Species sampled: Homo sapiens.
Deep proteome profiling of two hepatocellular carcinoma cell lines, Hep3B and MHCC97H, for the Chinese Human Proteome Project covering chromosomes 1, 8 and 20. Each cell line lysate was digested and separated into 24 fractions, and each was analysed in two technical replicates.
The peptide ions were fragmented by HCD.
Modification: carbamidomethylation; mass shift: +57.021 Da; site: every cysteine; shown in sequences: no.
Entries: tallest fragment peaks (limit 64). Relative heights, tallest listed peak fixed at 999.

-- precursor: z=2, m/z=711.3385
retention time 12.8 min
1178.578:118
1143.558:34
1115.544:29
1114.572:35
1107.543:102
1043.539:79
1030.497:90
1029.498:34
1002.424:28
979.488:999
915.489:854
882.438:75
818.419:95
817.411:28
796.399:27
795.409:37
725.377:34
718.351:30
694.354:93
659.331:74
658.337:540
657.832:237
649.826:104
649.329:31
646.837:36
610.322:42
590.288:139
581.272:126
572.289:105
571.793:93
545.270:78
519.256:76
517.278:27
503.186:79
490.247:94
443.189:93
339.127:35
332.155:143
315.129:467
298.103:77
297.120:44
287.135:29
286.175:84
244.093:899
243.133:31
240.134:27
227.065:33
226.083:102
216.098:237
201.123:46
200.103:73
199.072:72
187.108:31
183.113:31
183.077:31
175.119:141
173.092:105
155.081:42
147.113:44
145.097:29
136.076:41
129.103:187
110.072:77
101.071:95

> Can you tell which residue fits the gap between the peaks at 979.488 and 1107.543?
The spacing of 128.055 matches glutamine (Q), whose residue mass is 128.059.

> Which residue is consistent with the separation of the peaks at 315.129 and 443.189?
The interval measures 128.060 and matches glutamine (Q), residue mass 128.059.

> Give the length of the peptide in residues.
The peptide is 13 residues long.

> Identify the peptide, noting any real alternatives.
  NEAQPSTIATSM(ox)R	99%

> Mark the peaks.
979.488 y9+, 244.093 b2+, 915.489 y9-CH4SO+, 315.129 b3+, 216.098 a2+, 175.119 y1+, 581.272 y5+, 1178.578 y11+, 173.092 int AT, 226.083 b2-H2O+, 1107.543 y10+, 101.071 Q immonium, 490.247 y9++, 694.354 y6+, 443.189 b4+, 286.175 int TIA, 545.270 y10-H2O++, 298.103 b3-NH3+, 882.438 y8+, 200.103 int AQ, 297.120 b3-H2O+, 155.081 int AT-H2O, 795.409 y7+, 227.065 b2-NH3+, 145.097 int AT-CO, 287.135 a3+